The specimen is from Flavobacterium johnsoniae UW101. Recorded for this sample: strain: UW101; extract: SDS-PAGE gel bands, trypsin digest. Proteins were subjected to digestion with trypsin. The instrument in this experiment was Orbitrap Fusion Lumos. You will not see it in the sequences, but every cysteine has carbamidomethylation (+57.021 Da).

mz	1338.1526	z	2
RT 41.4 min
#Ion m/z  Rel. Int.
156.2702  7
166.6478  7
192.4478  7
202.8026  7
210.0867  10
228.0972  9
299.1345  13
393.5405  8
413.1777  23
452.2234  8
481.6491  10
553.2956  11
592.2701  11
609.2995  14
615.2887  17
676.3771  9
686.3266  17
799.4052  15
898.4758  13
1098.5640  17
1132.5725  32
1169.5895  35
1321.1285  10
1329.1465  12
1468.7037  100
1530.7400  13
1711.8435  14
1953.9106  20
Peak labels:
452.2234  y3
615.2887  y4
686.3266  y5
799.4052  y6
898.4758  y7
1098.5640  y9
1169.5895  y10
1468.7037  y13
1953.9106  y17
228.0972  b2
299.1345  b3
413.1777  b4
609.2995  b6
210.0867  b2-18
592.2701  b6-17
1329.1465  prec-18^2
553.2956  PVINE internal
Interpretation: [Acetyl]-ANANPVINENKPSDAAEVLAYYNR 0.90
PTMs: acetylation on the N-terminus
Elemental formula: C116H179N33O40
Calculated monoisotopic mass: 2674.2987 Da
Precursor mass error: -3.0 ppm
Intensity explained: 73%
Protein match: DUF2723 domain-containing protein (Fjoh_1626, A5FJG8)
Protein's organism: Flavobacterium johnsoniae
Measured neutral mass: 2674.291 Da
Order not fixed by the main ion series: A1-N2, P5-V6, N8-K11, P12-D14, A16-E17, Y22-R24